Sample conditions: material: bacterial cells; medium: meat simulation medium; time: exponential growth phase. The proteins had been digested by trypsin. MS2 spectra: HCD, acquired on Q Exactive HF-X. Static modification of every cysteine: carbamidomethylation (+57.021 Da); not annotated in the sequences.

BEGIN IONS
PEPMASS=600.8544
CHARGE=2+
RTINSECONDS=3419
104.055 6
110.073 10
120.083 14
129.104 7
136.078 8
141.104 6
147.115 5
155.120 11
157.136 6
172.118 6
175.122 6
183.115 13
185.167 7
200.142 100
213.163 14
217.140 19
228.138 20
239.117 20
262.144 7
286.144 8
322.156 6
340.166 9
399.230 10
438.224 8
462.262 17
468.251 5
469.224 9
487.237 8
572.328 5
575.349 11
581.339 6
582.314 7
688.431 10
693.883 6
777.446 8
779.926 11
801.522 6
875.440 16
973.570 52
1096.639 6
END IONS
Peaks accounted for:
* 147.12 = y1+
* 262.14 = y2+
* 462.26 = y4+
* 575.35 = y5+
* 688.43 = y6+
* 801.52 = y7+
* 973.57 = y9+
* 228.14 = b2+
* 129.10 = y1-H2O+
* 200.14 = a2+
* 286.14 = int IGD
* 399.23 = int IGDI
Sequences that fit: {"NIGDIIISIDK": "confident, 99%"}
Calculated monoisotopic mass: 1199.6762 Da
Precursor error: +15.1 ppm
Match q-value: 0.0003
Organism: Carnobacterium divergens
Neutral mass: 1199.694 Da